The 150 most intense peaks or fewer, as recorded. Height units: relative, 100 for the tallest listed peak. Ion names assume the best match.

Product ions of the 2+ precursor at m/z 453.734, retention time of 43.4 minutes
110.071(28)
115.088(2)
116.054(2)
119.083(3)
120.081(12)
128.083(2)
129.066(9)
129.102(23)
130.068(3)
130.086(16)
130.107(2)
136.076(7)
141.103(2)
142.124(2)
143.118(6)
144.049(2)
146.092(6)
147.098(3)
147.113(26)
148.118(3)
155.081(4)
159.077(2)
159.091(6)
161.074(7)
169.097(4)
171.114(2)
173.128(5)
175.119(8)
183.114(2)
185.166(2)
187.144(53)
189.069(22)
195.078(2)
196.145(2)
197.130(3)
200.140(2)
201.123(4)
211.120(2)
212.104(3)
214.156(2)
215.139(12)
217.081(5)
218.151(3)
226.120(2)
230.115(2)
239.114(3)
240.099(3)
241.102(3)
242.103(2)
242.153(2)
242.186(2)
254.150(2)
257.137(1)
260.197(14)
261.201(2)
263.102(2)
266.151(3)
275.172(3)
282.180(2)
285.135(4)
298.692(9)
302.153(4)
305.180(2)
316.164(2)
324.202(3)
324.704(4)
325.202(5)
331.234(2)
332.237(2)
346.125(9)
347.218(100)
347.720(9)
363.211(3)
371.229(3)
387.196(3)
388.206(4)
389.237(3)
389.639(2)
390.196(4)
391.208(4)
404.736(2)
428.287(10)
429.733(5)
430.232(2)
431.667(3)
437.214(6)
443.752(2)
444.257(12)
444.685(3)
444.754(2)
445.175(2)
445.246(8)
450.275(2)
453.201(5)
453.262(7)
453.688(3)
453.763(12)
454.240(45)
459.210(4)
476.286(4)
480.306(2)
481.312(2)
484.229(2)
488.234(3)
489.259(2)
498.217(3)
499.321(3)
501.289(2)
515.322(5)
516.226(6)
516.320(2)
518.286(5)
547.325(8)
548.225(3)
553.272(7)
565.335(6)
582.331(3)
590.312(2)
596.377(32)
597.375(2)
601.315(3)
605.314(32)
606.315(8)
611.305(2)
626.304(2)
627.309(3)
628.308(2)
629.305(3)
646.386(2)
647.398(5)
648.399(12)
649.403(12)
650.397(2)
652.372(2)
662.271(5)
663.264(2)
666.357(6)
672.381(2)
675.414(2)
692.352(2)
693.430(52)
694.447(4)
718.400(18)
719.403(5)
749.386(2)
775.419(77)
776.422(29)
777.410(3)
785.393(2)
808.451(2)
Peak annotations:
* 147.113 = y1
* 260.197 = y2
* 389.237 = y3
* 518.286 = y4
* 605.314 = y5
* 718.400 = y6
* 775.419 = y7
* 189.069 = b2
* 302.153 = b3
* 129.102 = y1-H2O
* 130.086 = y1-NH3
* 242.186 = y2-H2O
* 371.229 = y3-H2O
* 161.074 = a2
* 346.125 = int SEE
* 459.210 = int LSEE
* 130.107 = y1-H2O M+1
* 148.118 = y1 M+1
* 261.201 = y2 M+1
* 606.315 = y5 M+1
* 719.403 = y6 M+1
* 776.422 = y7 M+1
Top candidate: MGLSEEIK
Est. probability: 99%
Molecular formula: C38H67N9O14S
Theoretical neutral mass: 905.4528 Da
Intensity explained: 29%
Bond coverage: 7 of 7
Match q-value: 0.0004
Stretches of unproven order: none

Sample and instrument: Sample from Rattus norvegicus. Conditions of this sample: strain: BXH6 recombinant inbred; material: liver; genotype: wild type. Proteolysis: trypsin. These are HCD spectra acquired on Orbitrap Exploris 480.